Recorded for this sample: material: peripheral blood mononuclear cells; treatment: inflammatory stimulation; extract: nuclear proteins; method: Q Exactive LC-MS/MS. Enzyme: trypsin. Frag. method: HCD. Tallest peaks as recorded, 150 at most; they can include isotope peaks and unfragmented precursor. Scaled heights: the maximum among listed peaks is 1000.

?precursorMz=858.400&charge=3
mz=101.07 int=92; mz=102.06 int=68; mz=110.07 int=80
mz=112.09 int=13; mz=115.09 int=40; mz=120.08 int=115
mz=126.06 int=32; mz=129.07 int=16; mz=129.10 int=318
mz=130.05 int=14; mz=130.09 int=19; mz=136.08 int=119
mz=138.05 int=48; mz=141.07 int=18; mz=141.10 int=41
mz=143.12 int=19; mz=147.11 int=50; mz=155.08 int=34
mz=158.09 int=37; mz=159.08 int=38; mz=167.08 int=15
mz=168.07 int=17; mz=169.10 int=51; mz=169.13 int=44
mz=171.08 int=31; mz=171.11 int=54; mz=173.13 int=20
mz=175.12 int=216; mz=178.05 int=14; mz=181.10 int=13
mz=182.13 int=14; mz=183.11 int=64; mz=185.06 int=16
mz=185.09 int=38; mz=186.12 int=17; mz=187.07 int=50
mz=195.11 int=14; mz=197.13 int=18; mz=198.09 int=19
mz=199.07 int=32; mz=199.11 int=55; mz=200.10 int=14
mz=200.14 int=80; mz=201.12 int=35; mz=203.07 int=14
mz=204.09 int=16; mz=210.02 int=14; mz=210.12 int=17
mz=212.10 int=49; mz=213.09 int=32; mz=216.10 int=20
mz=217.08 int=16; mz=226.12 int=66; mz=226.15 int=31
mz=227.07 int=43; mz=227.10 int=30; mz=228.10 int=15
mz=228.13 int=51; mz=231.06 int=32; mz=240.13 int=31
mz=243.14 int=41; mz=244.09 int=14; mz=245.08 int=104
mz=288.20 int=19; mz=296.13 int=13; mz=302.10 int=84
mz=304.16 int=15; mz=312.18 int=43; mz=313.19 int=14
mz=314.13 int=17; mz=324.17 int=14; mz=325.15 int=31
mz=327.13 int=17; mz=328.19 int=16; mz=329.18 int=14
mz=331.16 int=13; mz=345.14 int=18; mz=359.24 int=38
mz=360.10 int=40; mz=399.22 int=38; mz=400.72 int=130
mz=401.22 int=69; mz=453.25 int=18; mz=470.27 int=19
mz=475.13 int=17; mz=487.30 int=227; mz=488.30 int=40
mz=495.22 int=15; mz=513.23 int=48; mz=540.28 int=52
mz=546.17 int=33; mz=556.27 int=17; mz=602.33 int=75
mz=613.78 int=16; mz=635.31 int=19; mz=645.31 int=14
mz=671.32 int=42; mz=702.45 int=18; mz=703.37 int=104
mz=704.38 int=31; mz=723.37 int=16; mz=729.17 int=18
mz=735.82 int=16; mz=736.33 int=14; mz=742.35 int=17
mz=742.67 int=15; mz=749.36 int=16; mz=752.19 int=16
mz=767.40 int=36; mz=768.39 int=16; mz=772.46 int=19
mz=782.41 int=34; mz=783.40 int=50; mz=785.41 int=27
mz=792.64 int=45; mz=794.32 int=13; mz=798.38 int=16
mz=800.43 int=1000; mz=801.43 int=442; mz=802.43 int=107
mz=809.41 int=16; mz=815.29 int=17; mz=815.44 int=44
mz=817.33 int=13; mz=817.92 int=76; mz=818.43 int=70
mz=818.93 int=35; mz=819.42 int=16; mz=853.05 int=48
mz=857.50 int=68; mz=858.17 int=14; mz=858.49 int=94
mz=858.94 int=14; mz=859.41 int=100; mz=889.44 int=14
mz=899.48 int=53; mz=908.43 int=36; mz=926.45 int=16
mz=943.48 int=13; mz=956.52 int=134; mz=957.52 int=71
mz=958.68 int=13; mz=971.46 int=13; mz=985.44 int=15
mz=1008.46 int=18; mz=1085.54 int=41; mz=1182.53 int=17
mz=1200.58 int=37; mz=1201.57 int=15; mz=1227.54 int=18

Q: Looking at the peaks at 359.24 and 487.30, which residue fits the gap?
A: The spacing of 128.06 matches glutamine (Q), whose residue mass is 128.06.

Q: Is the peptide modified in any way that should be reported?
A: No, none to report.

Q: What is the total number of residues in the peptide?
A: It contains 24 residues.

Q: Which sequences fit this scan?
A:
- QVNKSIDGTADDEDEGVPTDQAIR 99%

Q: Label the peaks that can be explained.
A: 101.07 a1, 102.06 imm. E, 112.09 imm. R-17, 141.07 int(GT-18), 158.09 y1-17, 159.08 int(GT), 169.13 int(VP-28), 171.11 int(PT-28), 173.13 int(SI-28), 175.12 y1, 181.10 int(PT-18), 183.11 int(SI-18), 187.07 int(AD), 197.13 int(VP), 199.07 int(TD-18), 199.11 int(PT), 200.10 int(QA), 200.14 a2, 201.12 int(SI), 203.07 int(DD-28), 210.12 b2-18, 216.10 int(DQ-28), 217.08 int(TD), 227.07 int(DE-18), 228.13 b2, 231.06 int(DD), 243.14 int(NK), 244.09 int(DQ), 245.08 int(DE), 288.20 y2, 296.13 int(PTD-18), 302.10 int(ADD), 313.19 int(QAI), 314.13 int(PTD), 324.17 b3-18, 325.15 b3-17, 327.13 int(TDQ-18), 345.14 int(TDQ), 359.24 y3, 360.10 int(DDE), 400.72 y7(2+), 401.22 y7(2+) iso1, 453.25 b4-17, 470.27 b4, 475.13 int(DDED), 487.30 y4, 488.30 y4 iso1, 513.23 int(PTDQA), 540.28 b5-17, 556.27 b11-18(2+), 602.33 y5, 613.78 b12-18(2+), 703.37 y6, 704.38 y6 iso1, 735.82 b14-18(2+), 767.40 b7-18, 768.39 b7-17, 782.41 y7-18, 783.40 y7-17, 785.41 b7, 800.43 y7, 801.43 y7 iso1, 802.43 y7 iso2, 899.48 y8, 926.45 b9-17, 943.48 b9, 956.52 y9, 957.52 y9 iso1, 1085.54 y10, 1200.58 y11, 1201.57 y11 iso1, 1227.54 b12-17